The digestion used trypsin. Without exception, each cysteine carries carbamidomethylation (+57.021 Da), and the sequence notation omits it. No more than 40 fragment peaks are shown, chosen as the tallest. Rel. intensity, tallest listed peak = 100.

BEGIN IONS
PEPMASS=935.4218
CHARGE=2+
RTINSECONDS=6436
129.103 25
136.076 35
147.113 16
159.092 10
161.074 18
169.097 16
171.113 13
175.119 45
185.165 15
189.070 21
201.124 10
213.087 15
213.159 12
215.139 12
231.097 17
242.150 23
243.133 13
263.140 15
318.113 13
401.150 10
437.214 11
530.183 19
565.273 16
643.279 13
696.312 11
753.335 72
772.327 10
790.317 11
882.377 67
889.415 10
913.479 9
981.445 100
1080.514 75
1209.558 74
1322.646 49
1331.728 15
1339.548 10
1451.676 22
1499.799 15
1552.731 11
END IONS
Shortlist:
* GMETELEVVEGMQFDR | very strong
Chemical formula: C78H124N20O29S2 | Backbone bonds with an ion: 13 of 15 | Precursor neutral mass: 1868.829 Da
Assignments: 161.07 a2, 175.12 y1, 189.07 b2, 213.09 internal ET-H2O, 215.14 internal EL-CO, 231.10 internal ET, 243.13 internal EL, 318.11 b3, 401.15 b4-H2O, 437.21 y3, 565.27 y4, 643.28 b6-H2O, 696.31 y5, 753.34 y6, 882.38 y7, 981.45 y8, 1080.51 y9, 1209.56 y10, 1322.65 y11, 1451.68 y12, 1552.73 y13